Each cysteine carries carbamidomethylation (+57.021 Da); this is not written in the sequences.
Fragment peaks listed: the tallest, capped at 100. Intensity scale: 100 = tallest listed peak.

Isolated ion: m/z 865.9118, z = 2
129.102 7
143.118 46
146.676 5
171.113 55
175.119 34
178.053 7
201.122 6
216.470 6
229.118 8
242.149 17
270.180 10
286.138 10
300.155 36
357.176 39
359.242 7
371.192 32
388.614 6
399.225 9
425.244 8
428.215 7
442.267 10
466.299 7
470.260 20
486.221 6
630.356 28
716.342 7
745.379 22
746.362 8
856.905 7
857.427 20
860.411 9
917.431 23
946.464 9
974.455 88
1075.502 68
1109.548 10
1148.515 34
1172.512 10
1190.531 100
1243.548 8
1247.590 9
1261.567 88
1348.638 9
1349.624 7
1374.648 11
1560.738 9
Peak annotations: a2 at 143.118, b2 at 171.113, y1 at 175.119, internal DL-CO at 201.122, internal DL at 229.118, b3 at 242.149, internal VAD at 286.138, internal ADL at 300.155, b4 at 357.176, y3 at 359.242, internal ADLA at 371.192, internal VADL at 399.225, a5 at 442.267, b5 at 470.260, y6 at 630.356, y7 at 745.379, parent-H2O 2+ at 856.905, y8 at 860.411, y9 at 917.431, y10 at 974.455, y11 at 1075.502, b13 at 1172.512, y12 at 1190.531, b14 at 1243.548, y13 at 1261.567, y14 at 1374.648, y16 at 1560.738
Peptide call: AVADLADTGGDDAAEAIR (firm, 99%)
Elemental formula: C70H115N21O30 | Intensity explained: 81% | Bonds covered: 15 of 17 | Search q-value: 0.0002 | Protein match: Arginine biosynthesis bifunctional protein ArgJ (argJ, Q0RFA7) | Residues: 128-145 | Species: Frankia alni | Measured neutral mass: 1729.809 Da | Order taken from the database: A1-V2, A16-I17

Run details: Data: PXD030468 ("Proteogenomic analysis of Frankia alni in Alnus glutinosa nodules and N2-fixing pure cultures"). The biological source of the sample is Frankia alni. Conditions of this sample: strain: ACN14a. Protease for the digest: trypsin. Measurements were performed with Q Exactive HF as the instrument.